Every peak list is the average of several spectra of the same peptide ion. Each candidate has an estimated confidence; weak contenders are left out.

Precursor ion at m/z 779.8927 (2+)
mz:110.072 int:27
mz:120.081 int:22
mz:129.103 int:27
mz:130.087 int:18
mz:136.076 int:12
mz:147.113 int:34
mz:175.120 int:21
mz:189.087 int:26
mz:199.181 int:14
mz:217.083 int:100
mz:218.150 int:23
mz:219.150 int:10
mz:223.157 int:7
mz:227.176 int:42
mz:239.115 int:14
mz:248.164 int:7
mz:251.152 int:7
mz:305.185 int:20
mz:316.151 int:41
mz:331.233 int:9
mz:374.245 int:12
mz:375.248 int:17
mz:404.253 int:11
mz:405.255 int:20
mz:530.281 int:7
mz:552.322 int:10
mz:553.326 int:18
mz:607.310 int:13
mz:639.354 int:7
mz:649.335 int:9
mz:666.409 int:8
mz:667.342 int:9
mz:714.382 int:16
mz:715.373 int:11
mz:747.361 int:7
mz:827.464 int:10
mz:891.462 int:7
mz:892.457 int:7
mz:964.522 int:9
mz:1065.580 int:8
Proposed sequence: SEVLTHIGN(deam)EM(ox)LAK (prob. 0.99)
Mods: deamidation on N9 and oxidation on M11
Formula: C66H111N17O24S
Monoisotopic mass: 1557.7709 Da
Matched intensity: 56%
Bond coverage: 8 of 13
Protein match: PTS system galactitol-specific EIIA component (gatA, P69828)
Protein positions: 16-29
Order taken from the database: S1-E2, L4-T5, I7-N9, E10-M11
Peak annotations: 110.072 imm. H, 129.103 y1-H2O, 130.087 y1-NH3, 147.113 y1, 189.087 a2, 217.083 b2, 218.150 y2, 223.157 internal HI-CO, 239.115 internal TH, 251.152 internal HI, 316.151 b3, 331.233 y3, 530.281 b5, 607.310 y5, 639.354 a6, 649.335 b6-H2O, 667.342 b6, 715.373 y7-CH4SO

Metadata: Organism(s): Escherichia coli. Fragmented by HCD.